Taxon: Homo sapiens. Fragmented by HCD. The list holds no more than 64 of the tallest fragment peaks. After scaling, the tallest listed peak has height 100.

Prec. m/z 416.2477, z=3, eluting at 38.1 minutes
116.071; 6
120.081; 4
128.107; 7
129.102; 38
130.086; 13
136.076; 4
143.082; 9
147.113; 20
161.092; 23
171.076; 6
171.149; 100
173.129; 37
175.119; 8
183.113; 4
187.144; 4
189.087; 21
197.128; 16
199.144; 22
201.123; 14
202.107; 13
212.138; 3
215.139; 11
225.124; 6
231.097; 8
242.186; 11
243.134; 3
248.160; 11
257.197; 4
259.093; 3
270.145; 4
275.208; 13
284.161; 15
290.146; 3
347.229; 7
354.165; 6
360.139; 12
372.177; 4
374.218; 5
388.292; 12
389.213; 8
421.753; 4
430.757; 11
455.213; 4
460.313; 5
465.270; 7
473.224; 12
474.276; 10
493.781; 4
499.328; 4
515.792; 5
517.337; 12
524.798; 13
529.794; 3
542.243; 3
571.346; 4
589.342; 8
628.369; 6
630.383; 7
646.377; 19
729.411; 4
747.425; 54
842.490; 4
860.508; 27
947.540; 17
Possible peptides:
* VVTSLTEELKK - secure
Molecular formula: C55H99N13O19; Mass error: +2.6 ppm; Cleavages seen: 9 of 10; Protein's organism: Homo sapiens
Peak annotations:
y1-H2O+ 129.102
y1-NH3+ 130.086
y1+ 147.113
internal TS-CO 161.092
internal TS-H2O 171.076
a2+ 171.149
internal VT-CO 173.129
internal VT-H2O 183.113
internal LT-CO 187.144
internal TS 189.087
internal LT-H2O 197.128
b2+ 199.144
internal VT 201.123
internal LT 215.139
internal EL-H2O 225.124
internal TE 231.097
internal LK 242.186
internal EL 243.134
y2-H2O+ 257.197
internal EE 259.093
y2+ 275.208
internal EEL-H2O 354.165
internal TEE 360.139
internal EEL 372.177
y6++ 374.218
y3+ 388.292
y7-H2O++ 421.753
y7++ 430.757
y8-H2O++ 465.270
internal LTEE 473.224
y8++ 474.276
y4-H2O+ 499.328
y9-H2O++ 515.792
y4+ 517.337
y9++ 524.798
y5-H2O+ 628.369
y5+ 646.377
y6-H2O+ 729.411
y6+ 747.425
y7-H2O+ 842.490
y7+ 860.508
y8+ 947.540